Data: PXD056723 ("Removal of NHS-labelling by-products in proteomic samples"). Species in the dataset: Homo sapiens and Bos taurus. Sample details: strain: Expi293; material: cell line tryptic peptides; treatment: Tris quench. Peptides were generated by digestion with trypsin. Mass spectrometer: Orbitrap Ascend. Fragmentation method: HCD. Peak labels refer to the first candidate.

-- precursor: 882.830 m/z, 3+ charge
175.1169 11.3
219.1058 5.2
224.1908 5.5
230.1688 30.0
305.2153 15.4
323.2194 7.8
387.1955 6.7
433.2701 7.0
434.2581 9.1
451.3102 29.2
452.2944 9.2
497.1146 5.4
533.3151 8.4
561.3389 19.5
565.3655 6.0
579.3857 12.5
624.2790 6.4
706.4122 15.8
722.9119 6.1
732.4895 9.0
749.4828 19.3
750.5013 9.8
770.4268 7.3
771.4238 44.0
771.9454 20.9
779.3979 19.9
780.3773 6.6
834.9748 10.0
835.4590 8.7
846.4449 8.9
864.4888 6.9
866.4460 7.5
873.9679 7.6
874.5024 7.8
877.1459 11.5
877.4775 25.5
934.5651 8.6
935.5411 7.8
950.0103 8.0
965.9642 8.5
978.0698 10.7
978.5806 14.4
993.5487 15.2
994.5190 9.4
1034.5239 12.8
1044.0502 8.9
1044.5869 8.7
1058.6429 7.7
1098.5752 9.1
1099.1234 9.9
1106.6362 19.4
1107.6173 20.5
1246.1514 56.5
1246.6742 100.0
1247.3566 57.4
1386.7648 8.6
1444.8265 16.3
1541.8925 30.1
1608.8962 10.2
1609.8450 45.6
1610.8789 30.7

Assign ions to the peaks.
cleaved tag = 305.22; b_1 = 434.26; b_2 = 533.32; y_2 = 579.39; b_7^2 = 706.41; y_4 = 749.48; b_8^2 = 770.43; b_4 = 779.40; b_9^2 = 834.97; precursor-17^3 = 877.15; precursor-17^3+i = 877.48; y_11^2 = 934.57; y_6 = 978.58; b_14^2 = 1098.58; y_7 = 1107.62

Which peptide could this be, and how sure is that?
(tmtpro)-EVMDSLK(tmtpro)QETQGLQK(tmtpro)
Estimated confidence: 99%

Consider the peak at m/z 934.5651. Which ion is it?
m/z 934.5651 corresponds to y_11^2, i.e. the last 11 residues (SLKQETQGLQK), charge 2+.

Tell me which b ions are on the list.
b1, b2, b4, b7, b8, b9 and b14.

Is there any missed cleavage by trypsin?
The enzyme failed to cut after K7, giving a count of 1.